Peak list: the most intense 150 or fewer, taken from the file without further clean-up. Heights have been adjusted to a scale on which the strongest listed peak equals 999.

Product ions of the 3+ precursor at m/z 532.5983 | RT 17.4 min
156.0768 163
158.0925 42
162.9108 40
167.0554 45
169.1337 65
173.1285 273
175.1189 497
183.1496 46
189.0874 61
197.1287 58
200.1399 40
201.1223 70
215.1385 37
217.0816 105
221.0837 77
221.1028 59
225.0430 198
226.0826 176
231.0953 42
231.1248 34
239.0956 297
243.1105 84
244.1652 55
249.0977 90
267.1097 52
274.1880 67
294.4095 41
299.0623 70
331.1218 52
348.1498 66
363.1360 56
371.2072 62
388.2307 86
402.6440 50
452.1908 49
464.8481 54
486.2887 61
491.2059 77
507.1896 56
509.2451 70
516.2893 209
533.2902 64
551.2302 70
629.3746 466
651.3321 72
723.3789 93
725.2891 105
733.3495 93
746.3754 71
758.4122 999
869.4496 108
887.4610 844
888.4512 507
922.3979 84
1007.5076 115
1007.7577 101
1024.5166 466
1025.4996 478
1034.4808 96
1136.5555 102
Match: ISENQHEELQNVR
Certainty: 99%
Mods: none
Elemental formula: C65H106N22O25
Calculated monoisotopic mass: 1594.7699 Da
Precursor mass error: +2.0 ppm
Backbone bonds with an ion: 9 of 12
Observed mass: 1594.773 Da
Residues whose order the peaks leave open: I1-S2, E3-Q5
Identified fragments: 175.1189 -> y1, 274.1880 -> y2, 388.2307 -> y3, 516.2893 -> y4, 629.3746 -> y5, 758.4122 -> y6, 887.4610 -> y7, 1024.5166 -> y8, 201.1223 -> b2, 158.0925 -> y1-NH3, 371.2072 -> y3-NH3, 869.4496 -> y7-H2O, 173.1285 -> a2, 189.0874 -> internal SE-CO, 217.0816 -> internal SE, 243.1105 -> internal NQ, 249.0977 -> internal HE-H2O, 267.1097 -> internal HE

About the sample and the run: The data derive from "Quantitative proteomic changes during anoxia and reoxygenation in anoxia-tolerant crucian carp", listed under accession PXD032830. Sample details: organism: Carassius carassius. Proteins were subjected to digestion with trypsin. Mass spectrometer used: Q Exactive.